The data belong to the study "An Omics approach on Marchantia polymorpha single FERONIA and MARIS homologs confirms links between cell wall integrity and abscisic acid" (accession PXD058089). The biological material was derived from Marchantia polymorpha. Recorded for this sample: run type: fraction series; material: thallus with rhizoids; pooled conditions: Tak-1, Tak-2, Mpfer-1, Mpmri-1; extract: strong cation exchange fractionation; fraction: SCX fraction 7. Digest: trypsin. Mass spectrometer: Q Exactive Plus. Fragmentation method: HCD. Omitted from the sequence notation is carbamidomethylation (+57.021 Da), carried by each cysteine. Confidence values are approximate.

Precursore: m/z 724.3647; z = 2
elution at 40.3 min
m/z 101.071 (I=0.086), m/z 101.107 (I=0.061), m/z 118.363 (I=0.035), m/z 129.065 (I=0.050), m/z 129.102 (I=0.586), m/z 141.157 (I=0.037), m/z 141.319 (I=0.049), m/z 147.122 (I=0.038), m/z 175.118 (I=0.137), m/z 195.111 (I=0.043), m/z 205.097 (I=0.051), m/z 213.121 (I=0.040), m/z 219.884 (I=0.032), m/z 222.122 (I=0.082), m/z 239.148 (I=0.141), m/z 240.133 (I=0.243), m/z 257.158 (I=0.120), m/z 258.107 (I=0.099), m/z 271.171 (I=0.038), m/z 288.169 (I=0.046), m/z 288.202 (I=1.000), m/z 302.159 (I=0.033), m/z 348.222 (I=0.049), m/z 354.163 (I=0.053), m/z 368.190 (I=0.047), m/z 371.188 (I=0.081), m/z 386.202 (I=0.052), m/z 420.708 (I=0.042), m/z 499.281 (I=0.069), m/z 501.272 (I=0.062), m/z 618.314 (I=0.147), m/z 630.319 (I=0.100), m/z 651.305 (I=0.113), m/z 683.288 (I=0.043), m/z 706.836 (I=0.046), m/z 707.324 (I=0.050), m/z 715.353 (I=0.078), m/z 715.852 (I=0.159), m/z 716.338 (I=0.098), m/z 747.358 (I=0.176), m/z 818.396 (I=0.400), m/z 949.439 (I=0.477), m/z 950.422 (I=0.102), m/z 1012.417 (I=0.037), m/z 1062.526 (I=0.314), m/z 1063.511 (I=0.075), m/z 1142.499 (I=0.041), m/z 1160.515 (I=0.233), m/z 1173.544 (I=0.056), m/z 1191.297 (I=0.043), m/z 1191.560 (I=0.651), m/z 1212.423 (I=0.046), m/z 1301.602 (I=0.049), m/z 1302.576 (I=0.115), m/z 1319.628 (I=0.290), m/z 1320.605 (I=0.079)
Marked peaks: 288.202: y2, 1191.560: y10, 949.439: y8, 818.396: y7, 1062.526: y9, 1319.628: y11, 240.133: b2-NH3, 1160.515: b10, 747.358: y6, 715.852: parent-NH3(2+), 618.314: y5, 239.148: b2-H2O, 175.118: y1, 257.158: b2, 1302.576: y11-NH3, 651.305: y11-H2O(2+), 630.319: b5, 258.107: int. QE, 101.071: immonium Q, 371.188: int. QEL, 715.353: parent-H2O(2+), 499.281: b4, 101.107: a1, 1173.544: y10-H2O, 386.202: b3, 1301.602: y11-H2O, 368.190: b3-H2O, 1142.499: b10-H2O, 271.171: y2-NH3
Assignment: KQELMAENTDLR
Certainty: 99%
Modifications: none | Calculated monoisotopic mass: 1446.7137 Da | Explained intensity: 74% | Bond coverage: 9 of 11 | From protein: Uncharacterized protein (AXG93_3217s1250, A0A176VWC8) | Precursor neutral mass: 1446.715 Da | Order not shown by the fragments: N8-D10